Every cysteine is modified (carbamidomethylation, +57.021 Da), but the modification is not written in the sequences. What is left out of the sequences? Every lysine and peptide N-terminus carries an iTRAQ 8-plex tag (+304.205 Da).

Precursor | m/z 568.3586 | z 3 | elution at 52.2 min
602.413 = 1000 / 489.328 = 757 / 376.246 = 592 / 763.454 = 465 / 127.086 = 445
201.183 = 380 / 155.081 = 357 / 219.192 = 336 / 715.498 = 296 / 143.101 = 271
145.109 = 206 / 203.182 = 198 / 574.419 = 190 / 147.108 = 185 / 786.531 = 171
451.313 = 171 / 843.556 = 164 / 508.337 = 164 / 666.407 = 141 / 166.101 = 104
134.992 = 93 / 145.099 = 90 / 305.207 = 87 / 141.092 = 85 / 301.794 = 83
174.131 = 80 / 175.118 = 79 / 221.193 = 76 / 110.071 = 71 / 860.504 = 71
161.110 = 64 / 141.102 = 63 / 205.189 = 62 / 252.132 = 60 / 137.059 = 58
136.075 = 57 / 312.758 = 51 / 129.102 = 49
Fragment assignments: {"y1 +K": 451.31, "y2 +G": 508.34, "y4 +GT": 666.41, "y5 +P": 763.45, "y6 +P": 860.50, "b1 +A": 376.25, "b2 +L": 489.33, "b3 +L": 602.41, "b4 +L": 715.50, "b5 +A": 786.53, "b6 +G": 843.56, "a3": 574.42, "internal GP-CO": 127.09, "internal GP": 155.08, "internal GPP": 252.13, "whole tag": 305.21}
Rank 1: ALLLAGPPGTGK, probability 50%; else AILLAGPPGTGK, probability 50%
The sequence fits with Ile and with Leu.

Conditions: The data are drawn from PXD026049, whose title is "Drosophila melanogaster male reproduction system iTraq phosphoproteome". The sample derives from Drosophila melanogaster. Recorded for this sample: material: male reproductive system (testis, accessory gland, ejaculatory duct, ejaculatory bulb); extract: TiO2 phosphopeptide enrichment; mixed conditions: Wolbachia wMel-infected and uninfected males, 3 replicates each. Peptides were generated by digestion with trypsin. Fragmentation by HCD; spectra measured on Q Exactive HF.